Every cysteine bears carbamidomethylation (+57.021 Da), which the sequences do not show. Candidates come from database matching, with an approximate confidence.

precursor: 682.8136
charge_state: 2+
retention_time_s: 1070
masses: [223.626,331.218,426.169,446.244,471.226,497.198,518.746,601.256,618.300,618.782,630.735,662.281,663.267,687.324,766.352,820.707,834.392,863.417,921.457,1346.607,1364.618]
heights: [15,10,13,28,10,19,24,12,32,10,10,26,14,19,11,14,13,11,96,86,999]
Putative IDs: {"EQADAFAADDRR": "99%"}
Chemical formula: C55H85N19O22
Calculated mass: 1363.6117 Da
Explained intensity: 85%
Backbone bonds with an ion: 6 of 11
Source protein: Sensory/regulatory protein RpfC (CCNA_02945, A0A0H3CBU6)
Taxon: Caulobacter vibrioides
Precursor neutral mass: 1363.613 Da
Fragment ions: y2 (331.218); b4-H2O (426.169); y3 (446.244); b5-H2O (497.198); y9++ (518.746); y11++ (618.300); b6 (662.281); y8 (921.457); precursor (1364.618)

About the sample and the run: Taxonomy: Caulobacter vibrioides NA1000. The sample: strain: NA1000; material: whole cells. The peptides result from digestion with trypsin. The peptides were measured on timsTOF Pro.